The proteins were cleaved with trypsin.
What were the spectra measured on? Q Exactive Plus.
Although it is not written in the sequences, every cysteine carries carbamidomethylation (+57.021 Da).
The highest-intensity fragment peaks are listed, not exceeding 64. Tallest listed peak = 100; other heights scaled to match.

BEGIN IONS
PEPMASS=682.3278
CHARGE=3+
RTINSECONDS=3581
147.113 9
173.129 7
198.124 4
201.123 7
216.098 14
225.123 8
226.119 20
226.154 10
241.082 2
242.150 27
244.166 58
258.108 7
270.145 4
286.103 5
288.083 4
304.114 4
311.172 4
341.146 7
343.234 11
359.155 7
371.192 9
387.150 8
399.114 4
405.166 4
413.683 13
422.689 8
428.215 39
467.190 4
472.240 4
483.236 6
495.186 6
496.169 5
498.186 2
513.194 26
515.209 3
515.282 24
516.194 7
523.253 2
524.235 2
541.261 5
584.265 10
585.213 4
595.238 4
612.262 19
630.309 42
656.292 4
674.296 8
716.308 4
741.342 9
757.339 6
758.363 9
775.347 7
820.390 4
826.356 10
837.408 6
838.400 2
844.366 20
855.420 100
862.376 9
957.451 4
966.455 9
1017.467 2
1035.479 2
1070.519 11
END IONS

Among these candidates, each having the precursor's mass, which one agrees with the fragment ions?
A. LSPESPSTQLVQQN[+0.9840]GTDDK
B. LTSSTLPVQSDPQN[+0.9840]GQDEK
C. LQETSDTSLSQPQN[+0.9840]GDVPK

Answer: C

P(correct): 99%
Peaks accounted for: [(147.113, "y1"), (173.129, "int. SL-CO"), (198.124, "int. QP-CO"), (201.123, "int. SL"), (216.098, "int. SQ"), (225.123, "b2-NH3"), (226.119, "int. QP"), (226.154, "y2-H2O"), (242.150, "b2"), (244.166, "y2"), (258.108, "int. QE"), (286.103, "int. TSD-H2O"), (288.083, "int. N[+0.9840]GD"), (304.114, "int. TSD"), (341.146, "int. PQN[+0.9840]"), (343.234, "y3"), (359.155, "int. QET"), (371.192, "b3"), (387.150, "int. N[+0.9840]GDV"), (428.215, "y8(2+)"), (472.240, "b4"), (483.236, "y9-H2O(2+)"), (513.194, "int. PQN[+0.9840]GD"), (515.282, "y5"), (541.261, "b5-H2O"), (612.262, "int. PQN[+0.9840]GDV"), (630.309, "y6"), (656.292, "b6-H2O"), (674.296, "b6"), (741.342, "y7-NH3"), (757.339, "b7-H2O"), (758.363, "y7"), (775.347, "b7"), (837.408, "y8-H2O"), (838.400, "y8-NH3"), (844.366, "b8-H2O"), (855.420, "y8"), (862.376, "b8"), (957.451, "b9-H2O"), (1070.519, "y10")]